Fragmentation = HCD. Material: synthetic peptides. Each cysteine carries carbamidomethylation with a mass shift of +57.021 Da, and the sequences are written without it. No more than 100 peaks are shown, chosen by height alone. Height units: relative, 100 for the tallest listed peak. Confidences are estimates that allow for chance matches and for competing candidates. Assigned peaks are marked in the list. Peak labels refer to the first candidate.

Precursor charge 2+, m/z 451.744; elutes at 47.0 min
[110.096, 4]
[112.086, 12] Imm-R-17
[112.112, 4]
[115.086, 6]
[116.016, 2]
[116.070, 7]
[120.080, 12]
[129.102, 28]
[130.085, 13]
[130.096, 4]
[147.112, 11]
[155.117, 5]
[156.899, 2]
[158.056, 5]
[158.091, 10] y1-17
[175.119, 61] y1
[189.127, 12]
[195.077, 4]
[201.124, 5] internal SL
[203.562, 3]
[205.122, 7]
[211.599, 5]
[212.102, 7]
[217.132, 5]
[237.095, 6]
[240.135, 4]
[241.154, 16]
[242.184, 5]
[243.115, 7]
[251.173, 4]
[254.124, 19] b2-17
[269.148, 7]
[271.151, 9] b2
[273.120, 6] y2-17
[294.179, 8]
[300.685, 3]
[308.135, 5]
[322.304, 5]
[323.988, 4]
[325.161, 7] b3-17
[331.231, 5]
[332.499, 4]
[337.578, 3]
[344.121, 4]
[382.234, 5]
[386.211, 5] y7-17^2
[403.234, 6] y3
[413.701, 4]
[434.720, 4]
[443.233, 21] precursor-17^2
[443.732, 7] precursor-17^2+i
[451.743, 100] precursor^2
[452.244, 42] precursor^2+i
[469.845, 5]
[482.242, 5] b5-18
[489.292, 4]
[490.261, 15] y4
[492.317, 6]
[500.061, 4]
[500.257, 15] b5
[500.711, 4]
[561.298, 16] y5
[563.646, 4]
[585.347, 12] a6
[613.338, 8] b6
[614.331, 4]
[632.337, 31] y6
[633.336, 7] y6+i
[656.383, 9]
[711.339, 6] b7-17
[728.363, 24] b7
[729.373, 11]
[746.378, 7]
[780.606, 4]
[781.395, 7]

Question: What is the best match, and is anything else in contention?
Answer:
* NRAASLDR (prob. 99%)

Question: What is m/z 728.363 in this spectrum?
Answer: mz=728.363; ion=b7; description=the first 7 residues (NRAASLD), charge 1+

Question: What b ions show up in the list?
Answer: b2, b5, b6 and b7.